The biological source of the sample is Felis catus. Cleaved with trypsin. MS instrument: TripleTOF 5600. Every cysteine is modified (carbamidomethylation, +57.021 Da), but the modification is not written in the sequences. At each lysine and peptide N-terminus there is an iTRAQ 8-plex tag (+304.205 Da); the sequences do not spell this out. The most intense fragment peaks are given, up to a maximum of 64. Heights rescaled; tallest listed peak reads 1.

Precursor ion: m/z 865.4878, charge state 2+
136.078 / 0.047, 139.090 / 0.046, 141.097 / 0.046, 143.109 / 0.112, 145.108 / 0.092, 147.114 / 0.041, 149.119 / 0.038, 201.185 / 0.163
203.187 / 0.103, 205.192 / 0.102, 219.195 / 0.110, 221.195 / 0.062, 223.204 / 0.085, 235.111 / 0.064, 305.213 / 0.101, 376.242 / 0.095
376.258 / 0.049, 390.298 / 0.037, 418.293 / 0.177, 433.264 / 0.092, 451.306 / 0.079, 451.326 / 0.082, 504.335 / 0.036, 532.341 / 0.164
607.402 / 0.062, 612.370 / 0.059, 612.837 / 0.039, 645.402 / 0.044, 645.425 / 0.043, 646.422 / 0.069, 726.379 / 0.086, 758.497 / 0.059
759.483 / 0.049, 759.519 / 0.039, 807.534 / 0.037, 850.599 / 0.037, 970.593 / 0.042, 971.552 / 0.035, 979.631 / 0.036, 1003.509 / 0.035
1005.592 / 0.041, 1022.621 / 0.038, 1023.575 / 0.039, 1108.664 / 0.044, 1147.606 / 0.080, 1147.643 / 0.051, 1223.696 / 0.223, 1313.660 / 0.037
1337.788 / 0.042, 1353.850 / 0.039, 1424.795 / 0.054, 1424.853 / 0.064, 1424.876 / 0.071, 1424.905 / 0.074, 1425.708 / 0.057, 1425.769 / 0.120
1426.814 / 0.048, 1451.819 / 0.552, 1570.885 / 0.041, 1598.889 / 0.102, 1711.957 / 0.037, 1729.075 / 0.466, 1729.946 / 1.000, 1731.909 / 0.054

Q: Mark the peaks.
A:
  418.293 b1
  850.599 b2
  979.631 b3
  1108.664 b4
  1223.696 b5
  1451.819 b7
  1598.889 b8
  390.298 a1
  1570.885 a8
  305.213 whole tag

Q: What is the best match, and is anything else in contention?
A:
- LKEEDLDFL (prob. 98%)

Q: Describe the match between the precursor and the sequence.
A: The m/z calculates to 865.4952, so the error is -8.6 ppm.

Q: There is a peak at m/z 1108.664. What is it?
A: m/z 1108.664, ion b4, the first 4 residues (LKEE), charge 1+.